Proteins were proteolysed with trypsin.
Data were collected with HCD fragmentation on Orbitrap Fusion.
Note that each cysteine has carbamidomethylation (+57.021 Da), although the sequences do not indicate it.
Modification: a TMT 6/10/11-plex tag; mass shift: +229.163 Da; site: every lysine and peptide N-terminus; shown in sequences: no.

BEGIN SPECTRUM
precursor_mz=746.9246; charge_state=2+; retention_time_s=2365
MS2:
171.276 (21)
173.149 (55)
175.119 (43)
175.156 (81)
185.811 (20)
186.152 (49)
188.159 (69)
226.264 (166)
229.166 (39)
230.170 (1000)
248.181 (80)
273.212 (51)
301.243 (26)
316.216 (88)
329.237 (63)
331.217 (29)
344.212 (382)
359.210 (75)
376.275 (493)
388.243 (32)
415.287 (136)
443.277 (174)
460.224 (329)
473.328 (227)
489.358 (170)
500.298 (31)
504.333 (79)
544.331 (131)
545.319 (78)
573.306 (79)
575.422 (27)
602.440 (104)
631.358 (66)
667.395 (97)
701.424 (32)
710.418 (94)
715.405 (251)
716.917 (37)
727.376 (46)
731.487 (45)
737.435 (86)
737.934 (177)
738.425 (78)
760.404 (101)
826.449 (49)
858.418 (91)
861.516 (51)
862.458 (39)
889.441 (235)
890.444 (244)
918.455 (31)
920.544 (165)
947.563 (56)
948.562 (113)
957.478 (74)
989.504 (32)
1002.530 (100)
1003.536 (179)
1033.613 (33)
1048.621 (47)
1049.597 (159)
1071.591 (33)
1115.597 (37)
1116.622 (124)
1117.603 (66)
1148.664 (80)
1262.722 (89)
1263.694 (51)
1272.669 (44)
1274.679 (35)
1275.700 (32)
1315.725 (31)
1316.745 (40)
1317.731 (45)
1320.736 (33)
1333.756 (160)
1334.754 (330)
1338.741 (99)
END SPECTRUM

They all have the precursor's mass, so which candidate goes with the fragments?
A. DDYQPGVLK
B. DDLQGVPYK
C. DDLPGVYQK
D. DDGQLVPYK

The answer is C, DDLPGVYQK.

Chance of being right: 99%
Fragment assignments: 230.170: tag ion | 376.275: y1 | 460.224: b2 | 920.544: y6 | 667.395: y3 | 504.333: y2 | 573.306: b3 | 826.449: b6 | 727.376: b5 | 1033.613: y7 | 989.504: b7